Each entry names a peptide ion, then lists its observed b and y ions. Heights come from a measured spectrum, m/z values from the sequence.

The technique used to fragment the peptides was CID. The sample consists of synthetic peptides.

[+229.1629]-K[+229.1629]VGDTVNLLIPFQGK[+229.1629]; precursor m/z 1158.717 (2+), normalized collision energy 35
376.276	8	y1
433.297	5	y2
561.356	5	y3
586.856	5	b7++
587.428	4	b1
643.398	3	b8++
679.424	2	y10++
686.497	5	b2
699.940	9	b9++
729.948	2	y11++
743.518	4	b3
756.482	5	b10++
787.461	3	y12++
805.008	6	b11++
805.477	100	y5
858.545	38	b4
878.542	2	b12++
918.561	16	y6
942.572	2	b13++
959.593	9	b5
971.082	7	b14++
1031.645	8	y7
1058.661	16	b6
1172.704	9	b7
1258.772	9	y9
1285.788	16	b8
1357.840	7	y10
1398.872	22	b9
1458.888	24	y11
1511.956	78	b10
1573.915	2	y12
1609.009	1	b11
1630.937	4	y13
1730.005	4	y14
1756.077	4	b12
1884.136	4	b13
1941.157	4	b14

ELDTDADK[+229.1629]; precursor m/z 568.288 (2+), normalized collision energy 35
243.134	4	b2
339.187	2	y4++
358.161	4	b3
376.276	59	y1
389.711	7	y5++
447.224	15	y6++
459.209	9	b4
491.303	100	y2
503.766	7	y7++
562.340	41	y3
574.235	1	b5
645.273	17	b6
677.367	43	y4
760.300	10	b7
778.414	18	y5
893.441	20	y6

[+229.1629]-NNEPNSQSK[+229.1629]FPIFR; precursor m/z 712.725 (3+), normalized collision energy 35
344.213	5	b1
458.256	7	b2
518.829	4	y6++
532.324	14	y4
562.345	9	y7++
587.299	47	b3
626.374	2	y8++
669.890	9	y9++
679.393	9	y5
684.351	4	b4
729.391	11	b9++
775.438	100	y11++
798.394	5	b5
802.925	21	b10++
839.959	5	y12++
851.452	4	b11++
885.426	4	b6
896.981	14	y13++
907.994	23	b12++
981.528	26	b13++
1013.485	2	b7
1123.682	4	y7

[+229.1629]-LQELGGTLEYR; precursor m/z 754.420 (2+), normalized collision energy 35
338.182	74	y2
343.254	21	b1
467.225	2	y3
471.313	19	b2
580.309	3	y4
600.355	49	b3
681.357	3	y5
713.440	30	b4
738.378	8	y6
770.461	10	b5
795.400	30	y7
827.482	10	b6
908.484	48	y8
928.530	23	b7
1037.526	23	y9
1041.614	19	b8
1165.585	32	y10
1170.657	100	b9
1333.720	13	b10